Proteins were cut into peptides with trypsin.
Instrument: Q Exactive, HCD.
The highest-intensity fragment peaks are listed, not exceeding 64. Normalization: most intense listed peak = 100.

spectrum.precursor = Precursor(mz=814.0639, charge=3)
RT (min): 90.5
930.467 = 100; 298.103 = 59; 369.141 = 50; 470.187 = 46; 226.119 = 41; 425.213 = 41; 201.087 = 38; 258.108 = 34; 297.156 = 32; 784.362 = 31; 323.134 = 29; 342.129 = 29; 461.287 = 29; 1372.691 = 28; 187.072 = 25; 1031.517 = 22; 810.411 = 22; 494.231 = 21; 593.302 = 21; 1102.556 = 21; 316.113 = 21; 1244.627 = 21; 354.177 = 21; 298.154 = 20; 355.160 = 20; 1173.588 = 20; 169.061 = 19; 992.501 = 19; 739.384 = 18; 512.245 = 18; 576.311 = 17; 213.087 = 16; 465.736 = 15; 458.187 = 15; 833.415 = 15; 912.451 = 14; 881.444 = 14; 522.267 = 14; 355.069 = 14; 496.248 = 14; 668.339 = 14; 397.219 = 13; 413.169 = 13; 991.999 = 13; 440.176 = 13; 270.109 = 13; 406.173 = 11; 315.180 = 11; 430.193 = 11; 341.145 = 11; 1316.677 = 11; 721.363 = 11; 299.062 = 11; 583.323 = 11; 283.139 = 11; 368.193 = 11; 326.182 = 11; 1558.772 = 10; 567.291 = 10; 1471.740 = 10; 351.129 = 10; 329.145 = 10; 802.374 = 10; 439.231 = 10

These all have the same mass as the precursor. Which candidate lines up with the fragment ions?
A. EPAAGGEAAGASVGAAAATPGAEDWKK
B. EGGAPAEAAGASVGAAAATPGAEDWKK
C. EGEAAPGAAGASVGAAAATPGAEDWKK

EGEAAPGAAGASVGAAAATPGAEDWKK, choice C. b and y ion matches: 12 for A, 13 for B and 16 for C.

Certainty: high, 99%
Assigned peaks: 461.287 [y(3)] | 576.311 [y(4)] | 833.415 [y(7)] | 930.467 [y(8)] | 465.736 [y(8)++] | 1031.517 [y(9)] | 1102.556 [y(10)] | 1173.588 [y(11)] | 1244.627 [y(12)] | 1372.691 [y(14)] | 1471.740 [y(15)] | 1558.772 [y(16)] | 991.999 [y(22)++] | 187.072 [b(2)] | 316.113 [b(3)] | 458.187 [b(5)] | 912.451 [y(8)-H2O] | 169.061 [b(2)-H2O] | 298.103 [b(3)-H2O] | 369.141 [b(4)-H2O] | 440.176 [b(5)-H2O] | 430.193 [a(5)] | 201.087 [internal EA] | 226.119 [internal APG] | 258.108 [internal GEA] | 297.156 [internal AAPG] | 315.180 [internal WK] | 329.145 [internal GEAA] | 354.177 [internal PGAAG] | 355.160 [internal PGAE] | 425.213 [internal PGAAGA] | 470.187 [internal PGAED] | 992.501 [y(22)++ M+1]